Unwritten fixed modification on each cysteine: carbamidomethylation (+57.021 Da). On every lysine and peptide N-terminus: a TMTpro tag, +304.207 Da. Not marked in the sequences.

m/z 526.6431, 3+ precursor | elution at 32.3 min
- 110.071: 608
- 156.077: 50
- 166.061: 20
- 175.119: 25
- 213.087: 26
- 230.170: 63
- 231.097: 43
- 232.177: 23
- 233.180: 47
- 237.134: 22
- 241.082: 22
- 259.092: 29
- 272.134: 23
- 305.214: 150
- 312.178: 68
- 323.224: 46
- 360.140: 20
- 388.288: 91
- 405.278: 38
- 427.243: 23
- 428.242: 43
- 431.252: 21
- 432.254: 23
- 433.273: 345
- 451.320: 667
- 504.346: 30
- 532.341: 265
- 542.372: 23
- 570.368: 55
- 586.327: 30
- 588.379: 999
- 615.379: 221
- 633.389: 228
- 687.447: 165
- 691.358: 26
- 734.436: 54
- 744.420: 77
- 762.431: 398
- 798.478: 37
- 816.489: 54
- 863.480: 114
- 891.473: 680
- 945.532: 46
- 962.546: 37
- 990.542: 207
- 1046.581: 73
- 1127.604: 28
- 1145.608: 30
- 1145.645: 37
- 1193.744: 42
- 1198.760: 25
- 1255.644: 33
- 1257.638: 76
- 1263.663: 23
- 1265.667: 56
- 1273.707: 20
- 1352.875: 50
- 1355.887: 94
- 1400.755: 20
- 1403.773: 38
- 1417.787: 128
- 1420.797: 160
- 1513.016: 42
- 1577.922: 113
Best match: QVTEEVHK
Reliability: near certain, 99%
PTMs: only the fixed ones
Theoretical neutral mass: 1576.9070 Da
Mass error: +0.3 ppm
Explained intensity: 80%
Backbone bonds with an ion: 7 of 7
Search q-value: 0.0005
Protein match: Nucleoprotein TPR (Tpr, F1MA98)
Location: 981-988
Residues whose order the peaks leave open: none
Fragment ions: imm H 110.07, internal TE-H2O 213.09, internal TE 231.10, internal VH 237.13, internal EE-H2O 241.08, internal EE 259.09, whole tag 305.21, internal TEE 360.14, a1 405.28, b1 433.27, y1 451.32, a2 504.35, b2 532.34, y2-H2O 570.37, y2 588.38, b3-H2O 615.38, b3 633.39, y3 687.45, a4 734.44, b4-H2O 744.42, b4 762.43, y4-H2O 798.48, y4 816.49, a5 863.48, b5 891.47, y5 945.53, a6 962.55, b6 990.54, y6 1046.58, b7 1127.60, y7 1145.65, precursor 1577.92

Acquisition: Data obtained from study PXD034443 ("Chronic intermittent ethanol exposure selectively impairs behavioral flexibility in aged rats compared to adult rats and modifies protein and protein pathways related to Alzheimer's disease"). Derived from Rattus norvegicus. The protease used was trypsin. Data were collected on Q Exactive HF.